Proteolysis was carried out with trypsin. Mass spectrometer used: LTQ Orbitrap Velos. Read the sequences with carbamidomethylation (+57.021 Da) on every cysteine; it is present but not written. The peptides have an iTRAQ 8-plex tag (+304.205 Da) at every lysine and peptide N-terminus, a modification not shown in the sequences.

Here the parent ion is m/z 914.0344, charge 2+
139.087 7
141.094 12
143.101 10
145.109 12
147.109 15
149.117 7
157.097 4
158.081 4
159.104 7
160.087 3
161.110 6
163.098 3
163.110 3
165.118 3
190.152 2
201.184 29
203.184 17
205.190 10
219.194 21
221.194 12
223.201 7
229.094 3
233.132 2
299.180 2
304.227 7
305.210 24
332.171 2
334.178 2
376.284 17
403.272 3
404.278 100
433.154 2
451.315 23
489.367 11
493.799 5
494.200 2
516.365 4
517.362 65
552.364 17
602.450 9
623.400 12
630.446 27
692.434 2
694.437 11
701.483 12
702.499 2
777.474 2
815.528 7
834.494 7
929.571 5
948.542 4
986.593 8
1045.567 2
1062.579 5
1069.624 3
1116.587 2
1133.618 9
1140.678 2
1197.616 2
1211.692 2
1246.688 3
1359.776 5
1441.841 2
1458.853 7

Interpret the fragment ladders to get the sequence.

Since the precursor at m/z 914.0344 has charge 2+, its neutral mass is 1826.054 Da.

Take water plus a proton (19.018) as the start and read the y series from the C-terminus:
y1 451.315: +432.297 = K(+304.21)
y2 552.364: +101.049 = T
y3 623.400: +71.036 = A
y4 694.437: +71.037 = A
y(n) 1197.616: +503.179 = a gap of unknown composition
Last y -> MH+ (whole peptide): 629.45 = a gap of unknown composition

b ladder from the N-terminus, baseline proton = 1.007:
b1 404.278: +403.271 = V with the terminal +304.21
b2 517.362: +113.084 = L/I
b3 630.446: +113.084 = L/I
b4 701.483: +71.037 = A
b5 815.528: +114.045 = N
b6 929.571: +114.043 = N
b7 986.593: +57.022 = G
b8 1133.618: +147.025 = M(+15.99)

VLIANNGM[Oxidation]AATK matches; calculated mass 1826.055 Da. The masses do not tell L from I, so that choice is not read from the ladders.

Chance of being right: 0.99
Assigned peaks: b1 404.278, b2 517.362, b3 630.446, cleaved tag 305.210, y1 451.315, a1 376.284, y2 552.364, b4 701.483, y3 623.400, a2 489.367, y4 694.437, b8 1133.618, a3 602.450, b7 986.593, b5 815.528, y6-CH4SO 834.494, b6 929.571, y8-CH4SO 1062.579, y11-CH4SO 1359.776, y7-CH4SO 948.542, b8-CH4SO 1069.624, internal-NN 229.094, b8-NH3 1116.587, y9 1197.616, y5-CH4SO 777.474, b10-CH4SO 1211.692